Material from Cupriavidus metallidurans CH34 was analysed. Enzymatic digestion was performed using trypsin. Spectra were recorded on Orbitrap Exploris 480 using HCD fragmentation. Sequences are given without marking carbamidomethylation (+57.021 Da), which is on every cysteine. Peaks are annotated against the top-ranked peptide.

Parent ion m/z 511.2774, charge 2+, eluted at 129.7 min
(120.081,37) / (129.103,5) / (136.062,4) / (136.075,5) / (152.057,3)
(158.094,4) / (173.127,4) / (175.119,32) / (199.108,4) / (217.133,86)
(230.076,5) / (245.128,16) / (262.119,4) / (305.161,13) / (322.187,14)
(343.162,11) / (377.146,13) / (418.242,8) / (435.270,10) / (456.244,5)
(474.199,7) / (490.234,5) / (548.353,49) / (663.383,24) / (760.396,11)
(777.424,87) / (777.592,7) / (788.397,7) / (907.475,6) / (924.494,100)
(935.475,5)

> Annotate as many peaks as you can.
175.119 -> y1+ +R, 322.187 -> y2+ +F, 435.270 -> y3+ +L, 548.353 -> y4+ +L, 663.383 -> y5+ +D, 777.424 -> y6+ +N, 924.494 -> y7+ +F, 245.128 -> b2+ +PF, 474.199 -> b4+ +ND, 158.094 -> y1-NH3+, 305.161 -> y2-NH3+, 418.242 -> y3-NH3+, 760.396 -> y6-NH3+, 907.475 -> y7-NH3+, 217.133 -> a2+, 230.076 -> int(ND), 262.119 -> int(FN), 343.162 -> int(NDL), 377.146 -> int(FND), 456.244 -> int(NDLL), 120.081 -> imm(F)

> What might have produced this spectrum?
PFNDLLFR
Chance of being right: 99%

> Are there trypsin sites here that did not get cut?
No missed cleavages.

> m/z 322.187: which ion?
The peak at m/z 322.187 belongs to y2+, i.e. the last 2 residues (FR), charge 1+.

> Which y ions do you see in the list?
y1, y2, y3, y4, y5, y6 and y7.